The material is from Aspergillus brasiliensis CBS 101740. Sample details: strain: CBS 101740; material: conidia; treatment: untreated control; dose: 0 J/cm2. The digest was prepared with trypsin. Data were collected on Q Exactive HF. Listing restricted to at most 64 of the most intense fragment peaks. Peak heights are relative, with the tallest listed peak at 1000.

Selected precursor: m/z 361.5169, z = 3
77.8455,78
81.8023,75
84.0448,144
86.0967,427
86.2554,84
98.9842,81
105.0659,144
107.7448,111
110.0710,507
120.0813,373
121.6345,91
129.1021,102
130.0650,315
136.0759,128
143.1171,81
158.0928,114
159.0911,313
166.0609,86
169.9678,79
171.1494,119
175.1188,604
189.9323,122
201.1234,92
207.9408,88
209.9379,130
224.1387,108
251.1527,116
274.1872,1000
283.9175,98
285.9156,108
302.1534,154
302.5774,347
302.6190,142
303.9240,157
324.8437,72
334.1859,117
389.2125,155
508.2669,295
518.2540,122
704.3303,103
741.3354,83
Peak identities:
mz,ion
84.0448,E-H2O immonium
86.0967,L/I immonium
110.0710,H immonium
158.0928,y1-NH3
159.0911,W immonium
175.1188,y1
224.1387,b2-H2O
274.1872,y2
389.2125,y3
518.2540,y4
704.3303,y5
Proposed sequence: QLHWEDVR, probability 0.99
PTMs: none
Intensity explained: 47%
Organism: Aspergillus brasiliensis
Neutral mass: 1081.529 Da